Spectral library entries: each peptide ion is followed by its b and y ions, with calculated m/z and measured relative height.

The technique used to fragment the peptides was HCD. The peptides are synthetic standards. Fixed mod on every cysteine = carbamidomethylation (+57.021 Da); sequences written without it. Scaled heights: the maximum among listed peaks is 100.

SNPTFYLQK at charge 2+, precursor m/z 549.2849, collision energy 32
1. 448.747:100 (y_7++)
2. 896.488:77 (y_7+)
3. 202.082:55 (b_2+)
4. 698.387:41 (y_5+)
5. 799.435:39 (y_6+)
6. 551.319:22 (y_4+)
7. 388.255:17 (y_3+)
8. 275.171:14 (y_2+)
9. 147.113:13 (y_1+)
10. 299.135:1 (b_3+)
11. 505.769:1 (y_8++)
12. 400.183:1 (b_4+)
13. 823.398:1 (b_7+)

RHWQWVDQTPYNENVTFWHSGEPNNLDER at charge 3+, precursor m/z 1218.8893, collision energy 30
1. 304.162:100 (y_2+)
2. 857.411:83 (y_7+)
3. 1130.507:81 (y_10+)
4. 1267.566:70 (y_11+)
5. 1008.480:61 (b_7+)
6. 1043.475:47 (y_9+)
7. 1237.586:46 (b_9+)
8. 1263.080:35 (b_19++)
9. 1453.646:34 (y_12+)
10. 634.287:33 (y_11++)
11. 977.453:32 (b_15++)
12. 1399.628:31 (b_22++)
13. 851.384:28 (y_14++)
14. 927.919:27 (b_14++)
15. 727.326:23 (y_12++)
16. 893.453:20 (b_6+)
17. 800.861:18 (y_13++)
18. 175.119:18 (y_1+)
19. 1101.511:17 (b_17++)
20. 1027.977:17 (b_16++)
21. 1701.762:16 (y_14+)
22. 1194.551:16 (b_18++)
23. 1600.714:15 (y_13+)
24. 1676.253:13 (b_27++)
25. 1324.094:13 (y_22++)
26. 1497.702:12 (b_11+)
27. 1306.596:11 (b_20++)
28. 294.167:11 (b_2+)
29. 794.385:11 (b_5+)
30. 608.305:11 (b_4+)
31. 986.454:11 (y_8+)
32. 870.898:10 (b_13++)
33. 1381.608:10 (y_23++)

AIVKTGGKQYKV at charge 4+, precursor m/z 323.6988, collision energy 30
1. 504.795:100 (y_9++)
2. 440.748:70 (y_8++)
3. 880.489:59 (y_8+)
4. 246.181:50 (y_2+)
5. 779.441:34 (y_7+)
6. 118.086:32 (y_1+)
7. 185.128:31 (b_2+)
8. 390.224:29 (y_7++)
9. 409.245:29 (y_3+)
10. 537.303:15 (y_4+)
11. 722.420:13 (y_6+)
12. 554.330:11 (y_10++)
13. 369.889:7 (y_10+++)
14. 361.713:6 (y_6++)
15. 407.584:5 (y_11+++)
16. 336.866:5 (y_9+++)
17. 665.398:4 (y_5+)

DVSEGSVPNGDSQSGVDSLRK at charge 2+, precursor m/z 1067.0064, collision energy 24
1. 1459.714:100 (y_14+)
2. 730.360:31 (y_14++)
3. 1076.569:24 (y_10+)
4. 851.921:19 (y_17++)
5. 1009.493:19 (y_20++)
6. 959.959:18 (y_19++)
7. 503.330:14 (y_4+)
8. 674.299:14 (b_7+)
9. 575.231:10 (b_6+)
10. 861.479:6 (y_8+)
11. 1057.443:5 (b_11+)
12. 1248.618:5 (y_12+)
13. 618.357:4 (y_5+)
14. 488.199:4 (b_5+)
15. 303.214:3 (y_2+)
16. 1362.661:3 (y_13+)
17. 993.954:3 (b_20++)
18. 1630.683:3 (b_17+)
19. 779.895:3 (y_15++)
20. 1558.782:2 (y_15+)
21. 774.447:2 (y_7+)
22. 823.411:2 (y_16++)
23. 916.443:2 (y_18++)
24. 1191.596:2 (y_11+)
25. 1645.814:2 (y_16+)